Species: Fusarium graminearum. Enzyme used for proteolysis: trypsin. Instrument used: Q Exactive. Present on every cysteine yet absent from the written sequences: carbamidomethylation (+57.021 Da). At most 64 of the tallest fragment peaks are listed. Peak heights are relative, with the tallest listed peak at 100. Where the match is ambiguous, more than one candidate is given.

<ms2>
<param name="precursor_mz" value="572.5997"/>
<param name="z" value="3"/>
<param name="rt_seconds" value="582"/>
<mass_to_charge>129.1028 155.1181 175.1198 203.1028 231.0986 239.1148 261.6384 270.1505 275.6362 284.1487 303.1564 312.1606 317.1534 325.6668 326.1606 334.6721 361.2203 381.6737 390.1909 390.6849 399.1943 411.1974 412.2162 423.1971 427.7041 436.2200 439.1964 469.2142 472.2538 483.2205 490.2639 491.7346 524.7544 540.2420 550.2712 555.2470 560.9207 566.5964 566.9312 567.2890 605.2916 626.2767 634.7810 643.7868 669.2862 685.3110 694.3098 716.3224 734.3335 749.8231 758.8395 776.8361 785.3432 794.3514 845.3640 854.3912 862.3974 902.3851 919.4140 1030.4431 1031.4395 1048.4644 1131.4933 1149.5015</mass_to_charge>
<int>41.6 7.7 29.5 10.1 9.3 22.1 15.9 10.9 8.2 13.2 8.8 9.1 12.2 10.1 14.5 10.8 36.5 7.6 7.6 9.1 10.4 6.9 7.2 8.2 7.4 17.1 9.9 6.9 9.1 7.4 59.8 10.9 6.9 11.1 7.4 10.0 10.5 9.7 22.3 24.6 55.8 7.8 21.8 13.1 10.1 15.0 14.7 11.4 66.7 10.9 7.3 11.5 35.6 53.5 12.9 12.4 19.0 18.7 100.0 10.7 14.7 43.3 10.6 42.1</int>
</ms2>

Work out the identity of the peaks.
175.12 y1 | 203.10 int(ET-CO) | 231.10 int(ET) | 239.11 int(TH) | 275.64 b5-NH3^2 | 284.15 b5^2 | 312.16 b3-NH3 | 325.67 b6-H2O^2 | 326.16 b6-NH3^2 | 334.67 b6^2 | 361.22 y3 | 390.19 b7-H2O^2 | 390.68 b7-NH3^2 | 399.19 b7^2 | 412.22 b4-H2O | 427.70 b8^2 | 439.20 int(AETH) | 472.25 y4-H2O | 483.22 b9-NH3^2 | 490.26 y4 | 491.73 b9^2 | 566.60 precursor-H2O^3 | 566.93 precursor-NH3^3 | 567.29 b5 | 605.29 y5 | 634.78 y11-H2O^2 | 643.79 y11^2 | 669.29 b12-H2O^2 | 685.31 y12-H2O^2 | 694.31 y12^2 | 716.32 y6-H2O | 734.33 y6 | 749.82 y13-H2O^2 | 758.84 y13^2 | 785.34 y14-H2O^2 | 794.35 y14^2 | 845.36 y7-NH3 | 862.40 y7 | 902.39 y8-NH3 | 919.41 y8 | 1030.44 y9-H2O | 1031.44 y9-NH3 | 1048.46 y9 | 1131.49 y10-H2O | 1149.50 y10

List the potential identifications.
KAETHTEGQEDESVR
Reliability: 0.99